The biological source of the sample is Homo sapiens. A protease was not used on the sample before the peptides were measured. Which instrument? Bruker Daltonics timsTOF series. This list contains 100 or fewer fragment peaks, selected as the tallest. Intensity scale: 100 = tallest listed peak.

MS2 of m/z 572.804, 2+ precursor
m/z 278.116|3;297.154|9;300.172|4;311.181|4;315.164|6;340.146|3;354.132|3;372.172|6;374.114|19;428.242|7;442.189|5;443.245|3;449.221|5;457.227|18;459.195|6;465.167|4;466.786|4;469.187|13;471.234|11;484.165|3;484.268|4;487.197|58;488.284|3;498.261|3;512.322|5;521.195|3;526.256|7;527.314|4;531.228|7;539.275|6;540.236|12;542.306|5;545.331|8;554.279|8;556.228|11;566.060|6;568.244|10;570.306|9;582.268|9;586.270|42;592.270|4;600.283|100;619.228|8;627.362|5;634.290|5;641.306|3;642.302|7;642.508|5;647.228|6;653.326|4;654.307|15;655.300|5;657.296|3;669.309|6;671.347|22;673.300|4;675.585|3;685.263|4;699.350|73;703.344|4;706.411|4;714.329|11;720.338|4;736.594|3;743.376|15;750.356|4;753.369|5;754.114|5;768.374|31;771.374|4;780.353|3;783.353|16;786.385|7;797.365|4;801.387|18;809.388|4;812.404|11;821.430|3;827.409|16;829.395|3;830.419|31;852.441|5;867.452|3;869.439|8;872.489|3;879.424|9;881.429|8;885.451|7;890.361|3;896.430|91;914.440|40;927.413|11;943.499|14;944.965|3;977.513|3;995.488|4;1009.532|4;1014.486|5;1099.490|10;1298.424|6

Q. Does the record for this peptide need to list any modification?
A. None to report.

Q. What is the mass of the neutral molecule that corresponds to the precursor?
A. 1143.593 Da, the result of (m/z minus 1.00728) times 2.

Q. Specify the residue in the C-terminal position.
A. L/I, leucine or isoleucine.

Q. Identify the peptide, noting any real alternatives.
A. IEEDIVQSVL
Confidence: near certain, 99%
Not ruled out: none found

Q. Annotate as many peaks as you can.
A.
545.331  y5
372.172  b3 +IEE
487.197  b4 +D
600.283  b5 +I
699.350  b6 +V
827.409  b7 +Q
914.440  b8 +S
428.242  y4-H2O
527.314  y5-H2O
885.451  y8-NH3
1014.486  y9-NH3
469.187  b4-H2O
582.268  b5-H2O
896.430  b8-H2O
995.488  b9-H2O
671.347  a6
297.154  int(VQS-H2O)
315.164  int(VQS)
374.114  int(EED)
457.227  int(EDIV)

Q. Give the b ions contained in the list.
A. b3, b4, b5, b6, b7 and b8.